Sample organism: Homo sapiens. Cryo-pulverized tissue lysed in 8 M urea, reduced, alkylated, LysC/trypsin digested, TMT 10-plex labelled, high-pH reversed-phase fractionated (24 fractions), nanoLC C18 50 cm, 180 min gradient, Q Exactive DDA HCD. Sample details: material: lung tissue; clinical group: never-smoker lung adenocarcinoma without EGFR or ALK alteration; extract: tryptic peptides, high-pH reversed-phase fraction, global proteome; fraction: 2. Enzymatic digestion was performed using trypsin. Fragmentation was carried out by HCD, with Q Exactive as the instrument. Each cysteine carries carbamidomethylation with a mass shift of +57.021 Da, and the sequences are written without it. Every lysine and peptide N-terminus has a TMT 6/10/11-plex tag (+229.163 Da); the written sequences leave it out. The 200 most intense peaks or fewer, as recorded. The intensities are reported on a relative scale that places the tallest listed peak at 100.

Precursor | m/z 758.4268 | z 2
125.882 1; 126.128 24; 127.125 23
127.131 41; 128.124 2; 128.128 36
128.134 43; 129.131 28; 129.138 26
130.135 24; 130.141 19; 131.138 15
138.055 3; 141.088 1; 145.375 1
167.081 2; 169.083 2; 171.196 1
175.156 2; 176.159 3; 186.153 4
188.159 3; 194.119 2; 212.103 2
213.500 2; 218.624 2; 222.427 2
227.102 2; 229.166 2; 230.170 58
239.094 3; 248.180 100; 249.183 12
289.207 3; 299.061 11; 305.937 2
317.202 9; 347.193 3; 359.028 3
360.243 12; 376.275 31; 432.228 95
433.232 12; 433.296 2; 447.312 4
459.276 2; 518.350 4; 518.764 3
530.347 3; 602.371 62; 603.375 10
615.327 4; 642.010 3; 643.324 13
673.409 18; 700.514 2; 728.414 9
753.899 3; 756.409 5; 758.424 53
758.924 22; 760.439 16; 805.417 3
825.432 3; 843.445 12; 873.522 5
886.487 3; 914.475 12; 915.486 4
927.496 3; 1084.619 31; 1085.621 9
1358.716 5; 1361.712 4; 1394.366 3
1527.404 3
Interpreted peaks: 376.275 = y1+; 602.371 = y3+; 673.409 = y4+; 760.439 = y5+; 873.522 = y6+; 1084.619 = y8+; 317.202 = b1+; 432.228 = b2+; 643.324 = b4+; 756.409 = b5+; 843.445 = b6+; 914.475 = b7+; 825.432 = b6-H2O+; 289.207 = a1+; 615.327 = a4+; 728.414 = a5+; 886.487 = a7+; 758.424 = p++; 212.103 = int(PN); 227.102 = int(PE); 230.170 = tag ion; 126.128 = reporter; 127.125 = reporter; 127.131 = reporter; 128.124 = reporter; 128.128 = reporter; 128.134 = reporter; 129.131 = reporter; 129.138 = reporter; 130.135 = reporter; 130.141 = reporter; 131.138 = reporter; 433.232 = b2+ isotope; 603.375 = y3+ isotope; 758.924 = p++ isotope; 915.486 = b7+ isotope; 1085.621 = y8+ isotope
Hits:
  SDPNLSAPEK (very high, 99%)
Mods: only the fixed ones; Molecular formula: C60[13C]8H112N14[15N]2O22; Monoisotopic mass: 1514.8346 Da; Protein's organism: Homo sapiens; Order not shown by the fragments: P3-N4, P8-E9